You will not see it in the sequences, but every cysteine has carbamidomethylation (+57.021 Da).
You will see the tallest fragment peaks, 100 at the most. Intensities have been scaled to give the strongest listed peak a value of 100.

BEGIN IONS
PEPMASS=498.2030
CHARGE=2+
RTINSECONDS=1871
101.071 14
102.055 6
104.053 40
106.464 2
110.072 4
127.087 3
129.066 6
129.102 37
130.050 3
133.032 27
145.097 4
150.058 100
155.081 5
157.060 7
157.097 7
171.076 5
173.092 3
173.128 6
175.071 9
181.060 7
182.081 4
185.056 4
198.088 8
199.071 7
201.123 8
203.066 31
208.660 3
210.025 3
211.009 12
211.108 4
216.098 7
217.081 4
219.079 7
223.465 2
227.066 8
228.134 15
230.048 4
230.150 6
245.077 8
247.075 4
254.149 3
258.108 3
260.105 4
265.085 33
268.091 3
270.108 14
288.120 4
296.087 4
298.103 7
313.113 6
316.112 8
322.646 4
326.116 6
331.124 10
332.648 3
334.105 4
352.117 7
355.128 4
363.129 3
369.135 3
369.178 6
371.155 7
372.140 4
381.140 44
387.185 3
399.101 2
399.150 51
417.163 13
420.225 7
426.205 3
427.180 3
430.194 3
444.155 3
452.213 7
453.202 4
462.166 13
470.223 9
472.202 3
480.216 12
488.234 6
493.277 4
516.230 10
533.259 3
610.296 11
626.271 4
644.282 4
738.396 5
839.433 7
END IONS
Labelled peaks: y1 +M 150.058; y2 +D 265.085; y3 +S 352.117; b2 +ED 245.077; b3 +A 316.112; b4 +T 417.163; b5 +V 516.230; b6 +Q 644.282; y2-18 247.075; y3-18 334.105; y4-18 462.166; b2-18 227.066; b3-18 298.103; b4-18 399.150; b6-18 626.271; a1 102.055; a2 217.081; a3 288.120; a5 488.234; internal QSD-18 313.113; internal QSD 331.124; internal DATV 387.185; internal VQSD 430.194; Q immonium 101.071; M immonium 104.053
Possible sequences:
1. EDATVQSDM: 0.99
PTMs: none; Formula: C38H62N10O19S; Theoretical neutral mass: 994.3913 Da; Error: +0.1 ppm; Bond coverage: 7 of 8; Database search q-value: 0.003; Precursor neutral mass: 994.391 Da; Specificity: one end was not made by the enzyme; Order taken from the database: E1-D2

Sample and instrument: The sample originates from Homo sapiens. Protein digestion was performed with chymotrypsin. Recorded with HCD fragmentation (instrument: Q Exactive Plus).